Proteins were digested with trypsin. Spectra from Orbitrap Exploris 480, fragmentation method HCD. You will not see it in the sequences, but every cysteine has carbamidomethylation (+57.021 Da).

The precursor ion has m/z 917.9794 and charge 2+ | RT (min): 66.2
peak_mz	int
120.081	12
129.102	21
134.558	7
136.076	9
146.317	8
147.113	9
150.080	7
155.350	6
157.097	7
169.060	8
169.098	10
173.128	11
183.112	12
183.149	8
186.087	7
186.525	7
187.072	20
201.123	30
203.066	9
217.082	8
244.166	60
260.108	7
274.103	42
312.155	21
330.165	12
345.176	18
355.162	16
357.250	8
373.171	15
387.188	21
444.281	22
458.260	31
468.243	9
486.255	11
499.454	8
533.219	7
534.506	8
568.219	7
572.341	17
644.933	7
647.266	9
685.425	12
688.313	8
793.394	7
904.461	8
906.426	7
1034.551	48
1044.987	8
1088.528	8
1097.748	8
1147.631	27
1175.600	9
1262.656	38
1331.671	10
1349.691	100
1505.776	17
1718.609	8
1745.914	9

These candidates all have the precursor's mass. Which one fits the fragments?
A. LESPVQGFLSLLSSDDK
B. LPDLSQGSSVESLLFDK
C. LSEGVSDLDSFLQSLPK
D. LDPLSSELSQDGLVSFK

C
The matched b and y ions number 3 for A, 1 for B, 16 for C and 1 for D.

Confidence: confident, 99%
Fragment assignments: 120.081: imm. F, 129.102: y1-H2O, 147.113: y1, 157.097: int(GV), 169.060: int(EG-H2O), 173.128: a2, 183.112: b2-H2O, 187.072: int(EG), 201.123: b2, 203.066: int(SD), 217.082: int(SE), 244.166: y2, 274.103: int(SEG), 312.155: b3-H2O, 330.165: b3, 357.250: y3, 373.171: int(SEGV), 387.188: b4, 444.281: y4, 458.260: a5, 468.243: b5-H2O, 486.255: b5, 572.341: y5, 685.425: y6, 688.313: b7, 1034.551: y9, 1147.631: y10, 1262.656: y11, 1331.671: y12-H2O, 1349.691: y12, 1505.776: y14